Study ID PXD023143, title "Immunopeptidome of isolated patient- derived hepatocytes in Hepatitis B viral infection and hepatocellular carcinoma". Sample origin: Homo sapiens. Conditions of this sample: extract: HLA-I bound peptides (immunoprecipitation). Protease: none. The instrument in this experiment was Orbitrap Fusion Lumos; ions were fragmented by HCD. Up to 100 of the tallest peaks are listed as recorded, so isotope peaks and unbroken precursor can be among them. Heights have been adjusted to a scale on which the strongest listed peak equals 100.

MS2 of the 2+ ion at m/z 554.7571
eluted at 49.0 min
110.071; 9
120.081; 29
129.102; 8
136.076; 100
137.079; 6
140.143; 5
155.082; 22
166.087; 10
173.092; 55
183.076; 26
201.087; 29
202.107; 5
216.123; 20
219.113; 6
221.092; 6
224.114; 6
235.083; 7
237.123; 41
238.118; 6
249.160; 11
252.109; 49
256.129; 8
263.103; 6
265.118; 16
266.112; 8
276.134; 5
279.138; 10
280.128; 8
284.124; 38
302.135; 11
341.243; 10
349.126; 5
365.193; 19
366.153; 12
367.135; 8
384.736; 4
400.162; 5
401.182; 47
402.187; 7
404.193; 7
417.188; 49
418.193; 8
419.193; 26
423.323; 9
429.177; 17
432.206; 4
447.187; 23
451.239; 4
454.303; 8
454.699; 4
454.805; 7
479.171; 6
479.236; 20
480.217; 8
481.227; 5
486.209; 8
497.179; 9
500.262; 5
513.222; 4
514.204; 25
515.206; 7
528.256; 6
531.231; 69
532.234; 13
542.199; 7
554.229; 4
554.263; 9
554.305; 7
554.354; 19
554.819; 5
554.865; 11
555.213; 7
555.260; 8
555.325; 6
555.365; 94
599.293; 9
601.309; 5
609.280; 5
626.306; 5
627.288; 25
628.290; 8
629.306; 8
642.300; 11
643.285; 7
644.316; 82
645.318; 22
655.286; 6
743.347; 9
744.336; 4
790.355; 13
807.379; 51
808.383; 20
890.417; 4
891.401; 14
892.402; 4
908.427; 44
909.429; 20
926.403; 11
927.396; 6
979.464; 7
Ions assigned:
- 110.071: Imm-H
- 120.081: Imm-F
- 136.076: Imm-Y
- 137.079: Imm-Y iso1
- 166.087: y1
- 173.092: a2
- 183.076: b2-H2O
- 201.087: b2
- 224.114: int(NH-CO)
- 237.123: int(TY-CO)
- 252.109: int(NH)
- 263.103: y2-NH3
- 265.118: int(TY)
- 280.128: y2
- 284.124: b3-H2O
- 302.135: b3
- 365.193: int(INH)
- 366.153: int(NHN)
- 400.162: y3-NH3
- 404.193: y6²⁺
- 417.188: y3
- 418.193: y3 iso1
- 447.187: b4-H2O
- 479.236: int(INHN)
- 481.227: y8-H2O²⁺
- 513.222: y4-H2O
- 514.204: y4-NH3
- 515.206: y4-NH3 iso1
- 528.256: int(YINH)
- 531.231: y4
- 532.234: y4 iso1
- 627.288: y5-NH3
- 628.290: y5-NH3 iso1
- 644.316: y5
- 645.318: y5 iso1
- 790.355: y6-NH3
- 807.379: y6
- 808.383: y6 iso1
- 890.417: y7-H2O
- 891.401: y7-NH3
- 892.402: y7-NH3 iso1
- 908.427: y7
- 909.429: y7 iso1
- 926.403: b8-NH3
- 979.464: y8
Suggested sequence: EATYINHNF (near certain)
Modified residues: none | Formula: C50H69N13O16 | Theoretical neutral mass: 1107.4985 Da | Explained intensity: 64% | Backbone bonds with an ion: 8 of 8 | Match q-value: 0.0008 | Protein's organism: Homo sapiens | Order taken from the database: none